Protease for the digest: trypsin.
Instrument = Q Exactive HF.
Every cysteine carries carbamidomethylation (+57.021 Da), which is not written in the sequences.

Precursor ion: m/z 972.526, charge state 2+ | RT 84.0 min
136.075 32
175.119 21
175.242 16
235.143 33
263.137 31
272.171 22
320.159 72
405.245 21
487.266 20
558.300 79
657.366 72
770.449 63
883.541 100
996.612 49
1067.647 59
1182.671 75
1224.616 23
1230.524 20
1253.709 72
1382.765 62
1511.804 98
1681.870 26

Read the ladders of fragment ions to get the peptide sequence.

Since the precursor at m/z 972.526 has charge 2+, its neutral mass is 1943.037 Da.

The y ladder begins at 19.018 (water plus a proton) and is read from the C-terminus:
y1 175.119: +156.101 = R
y2 272.171: +97.052 = P
y4 487.266: +215.095 = possibly N + T, or Q + S (order not shown)
y5 558.300: +71.034 = A
y6 657.366: +99.066 = V
y7 770.449: +113.083 = L/I
y8 883.541: +113.092 = L/I
y9 996.612: +113.071 = L/I
y10 1067.647: +71.035 = A
y11 1182.671: +115.024 = D
y12 1253.709: +71.038 = A
y13 1382.765: +129.056 = E
y14 1511.804: +129.039 = E
The last y ion falls 432.24 short of MH+, which corresponds to unidentified residues

b series, N-terminal end first, starting from the mass of a proton (1.007):
b2 263.137: +262.130 = possibly V + Y (order not shown)
b3 320.159: +57.022 = G

Given the precursor mass, the b ion at 320.159 and the y ion at 1511.804 break bonds that are 113.09 apart: L/I

Together the steps give [gap 262.130]GLEEADALLLVA[gap 215.095]PR, with each open stretch written as its mass. Any L could be I.

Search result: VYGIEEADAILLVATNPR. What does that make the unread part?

VY weighs 262.132, for the gap of 262.130.
TN weighs 215.091, for the gap of 215.095.
Calculated mass 1943.036 Da; observed 1943.037 Da.

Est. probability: 0.99
Peak annotations: 175.119 -> y1 | 272.171 -> y2 | 487.266 -> y4 | 558.300 -> y5 | 657.366 -> y6 | 770.449 -> y7 | 883.541 -> y8 | 996.612 -> y9 | 1067.647 -> y10 | 1182.671 -> y11 | 1253.709 -> y12 | 1382.765 -> y13 | 1511.804 -> y14 | 263.137 -> b2 | 320.159 -> b3 | 235.143 -> a2 | 136.075 -> immonium Y